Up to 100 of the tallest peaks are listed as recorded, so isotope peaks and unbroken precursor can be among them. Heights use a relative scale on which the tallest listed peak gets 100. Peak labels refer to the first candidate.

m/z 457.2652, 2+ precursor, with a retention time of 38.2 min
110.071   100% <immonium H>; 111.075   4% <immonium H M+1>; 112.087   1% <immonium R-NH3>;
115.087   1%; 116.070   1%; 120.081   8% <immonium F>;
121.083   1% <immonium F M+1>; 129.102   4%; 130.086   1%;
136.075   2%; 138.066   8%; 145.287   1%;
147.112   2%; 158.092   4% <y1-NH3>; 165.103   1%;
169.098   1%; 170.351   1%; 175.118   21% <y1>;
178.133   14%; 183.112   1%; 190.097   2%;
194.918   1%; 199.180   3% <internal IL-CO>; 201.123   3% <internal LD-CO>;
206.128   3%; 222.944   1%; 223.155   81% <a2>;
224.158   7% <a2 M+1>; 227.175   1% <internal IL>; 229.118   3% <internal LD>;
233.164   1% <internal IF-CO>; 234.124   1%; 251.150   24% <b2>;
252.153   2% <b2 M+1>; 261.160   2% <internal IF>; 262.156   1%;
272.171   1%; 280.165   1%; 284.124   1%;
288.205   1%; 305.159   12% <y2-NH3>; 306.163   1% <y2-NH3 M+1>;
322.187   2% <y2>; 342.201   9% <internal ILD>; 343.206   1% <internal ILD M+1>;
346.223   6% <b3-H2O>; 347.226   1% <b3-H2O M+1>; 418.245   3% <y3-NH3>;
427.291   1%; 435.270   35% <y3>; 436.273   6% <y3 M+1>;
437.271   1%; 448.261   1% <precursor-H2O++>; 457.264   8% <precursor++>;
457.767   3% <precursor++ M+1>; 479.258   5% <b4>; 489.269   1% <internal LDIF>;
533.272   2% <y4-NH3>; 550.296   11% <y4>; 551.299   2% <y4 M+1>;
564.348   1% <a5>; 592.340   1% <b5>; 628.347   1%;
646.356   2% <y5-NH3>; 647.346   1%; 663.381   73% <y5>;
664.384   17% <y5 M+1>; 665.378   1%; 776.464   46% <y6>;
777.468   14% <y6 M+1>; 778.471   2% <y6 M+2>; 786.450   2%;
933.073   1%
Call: HILDIFR [99%]
Modified residues: none
Molecular formula: C43H68N12O10
Explained intensity: 90%
From protein: Histone lysine demethylase PHF8 (PHF8, Q9UPP1)
Position in protein: 410-416
Neutral mass: 912.516 Da

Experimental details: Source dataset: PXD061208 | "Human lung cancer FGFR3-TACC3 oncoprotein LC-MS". Sample source (organism): Homo sapiens. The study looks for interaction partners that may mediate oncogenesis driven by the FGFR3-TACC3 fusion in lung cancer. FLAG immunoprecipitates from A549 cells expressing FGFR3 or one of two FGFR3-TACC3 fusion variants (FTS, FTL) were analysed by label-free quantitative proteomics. Conditions of this sample: strain: A549; material: cell lysate immunoprecipitate; genotype: FGFR3 overexpression; extract: anti-FLAG immunoprecipitation. Proteins were proteolysed with trypsin. Precursors were fragmented using HCD; instrument: Orbitrap Exploris 480.